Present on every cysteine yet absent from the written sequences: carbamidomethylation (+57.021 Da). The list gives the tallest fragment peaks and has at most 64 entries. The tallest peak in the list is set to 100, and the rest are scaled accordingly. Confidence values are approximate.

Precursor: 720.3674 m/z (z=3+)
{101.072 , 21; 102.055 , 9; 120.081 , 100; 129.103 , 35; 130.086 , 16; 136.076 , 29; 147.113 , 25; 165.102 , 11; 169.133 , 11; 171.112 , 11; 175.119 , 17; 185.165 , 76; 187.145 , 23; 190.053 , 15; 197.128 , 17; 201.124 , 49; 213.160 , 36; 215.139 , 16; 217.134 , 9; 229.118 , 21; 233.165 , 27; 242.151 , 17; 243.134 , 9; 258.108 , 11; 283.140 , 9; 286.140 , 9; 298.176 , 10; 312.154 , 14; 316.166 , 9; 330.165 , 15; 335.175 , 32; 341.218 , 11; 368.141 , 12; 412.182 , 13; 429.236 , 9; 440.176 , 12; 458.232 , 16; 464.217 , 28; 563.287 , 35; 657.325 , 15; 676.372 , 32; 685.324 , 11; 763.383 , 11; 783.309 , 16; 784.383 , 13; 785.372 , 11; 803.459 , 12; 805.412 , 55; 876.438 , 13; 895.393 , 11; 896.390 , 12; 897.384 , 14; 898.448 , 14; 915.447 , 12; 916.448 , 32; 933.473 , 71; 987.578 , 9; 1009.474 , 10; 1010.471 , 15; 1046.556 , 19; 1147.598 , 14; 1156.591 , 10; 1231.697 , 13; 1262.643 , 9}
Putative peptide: VIQGDGVDIN[Deamidated]TLQEIVEGMK
P(correct): 0.90
Alternative assignments: VIQ[Deamidated]GDGVDINTLQEIVEGMK - 0.10
Positional isomers that this scan does not fully resolve.
Modified residues: deamidation on N10
Molecular formula: C92H155N23O34S
Calculated monoisotopic mass: 2158.0828 Da
Precursor mass error: -1.1 ppm
Intensity explained: 60%
Source protein: Nicotinamide phosphoribosyltransferase (NAMPT, P43490)
Location: 350-369
Species: Homo sapiens
Observed mass: 2158.080 Da
Ion assignments (top candidate): [(147.113, "y1"), (335.175, "y3"), (464.217, "y4"), (563.287, "y5"), (676.372, "y6"), (805.412, "y7"), (933.473, "y8"), (1046.556, "y9"), (1147.598, "y10"), (1262.643, "y11"), (213.160, "b2"), (341.218, "b3"), (784.383, "b8"), (129.103, "y1-H2O"), (130.086, "y1-NH3"), (916.448, "y8-NH3"), (458.232, "y8-H2O 2+"), (185.165, "a2"), (187.145, "int TL-CO"), (197.128, "int TL-H2O"), (201.124, "int DI-CO"), (215.139, "int TL"), (229.118, "int DI"), (242.151, "int IQ"), (243.134, "int EI"), (258.108, "int QE"), (286.140, "int VEG"), (312.154, "int IN[Deamidated]T-H2O"), (330.165, "int IN[Deamidated]T"), (101.072, "imm(Q)"), (102.055, "imm(E)")]

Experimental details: In terms of species, the sample is from Homo sapiens. The digestion used trypsin. Acquired with HCD fragmentation.